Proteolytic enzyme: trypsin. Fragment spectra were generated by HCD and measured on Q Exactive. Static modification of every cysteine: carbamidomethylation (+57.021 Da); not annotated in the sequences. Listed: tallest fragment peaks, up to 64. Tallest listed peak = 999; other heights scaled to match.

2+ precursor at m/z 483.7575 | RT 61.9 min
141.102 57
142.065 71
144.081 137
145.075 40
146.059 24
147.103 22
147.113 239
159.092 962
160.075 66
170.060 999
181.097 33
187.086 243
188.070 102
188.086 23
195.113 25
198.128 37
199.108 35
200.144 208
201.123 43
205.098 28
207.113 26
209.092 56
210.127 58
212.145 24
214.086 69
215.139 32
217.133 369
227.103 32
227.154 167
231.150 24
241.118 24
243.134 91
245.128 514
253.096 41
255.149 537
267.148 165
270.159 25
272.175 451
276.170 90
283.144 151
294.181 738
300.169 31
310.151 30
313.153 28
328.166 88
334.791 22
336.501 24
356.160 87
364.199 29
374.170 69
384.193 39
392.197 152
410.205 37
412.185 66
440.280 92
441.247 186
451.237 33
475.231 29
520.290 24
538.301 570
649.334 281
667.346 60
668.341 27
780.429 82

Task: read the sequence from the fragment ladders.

In neutral form, the 2+ precursor at m/z 483.7575 has a mass of 965.500 Da.

The y series is read from the C-terminus and starts from water plus a proton (19.018):
y1 147.113: +128.095 = K
y2 294.181: +147.068 = F
y3 441.247: +147.066 = F
y4 538.301: +97.054 = P
y5 667.346: +129.045 = E
y6 780.429: +113.083 = L/I
MH+ - last y ion: 186.08 = W

The peptide comes out as WIEPFFK, calculated mass 965.501 Da. The masses do not tell L from I, so that choice is not read from the ladders.

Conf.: 0.99
Ions assigned: W immonium 159.092, y2 294.181, y4 538.301, a2 272.175, y5-H2O 649.334, y1 147.113, y3 441.247, internal PFF 392.197, y2-H2O 276.170, internal EPF-H2O 356.160, y6 780.429, internal EPF 374.170, y5 667.346, b2 300.169, y4-H2O 520.290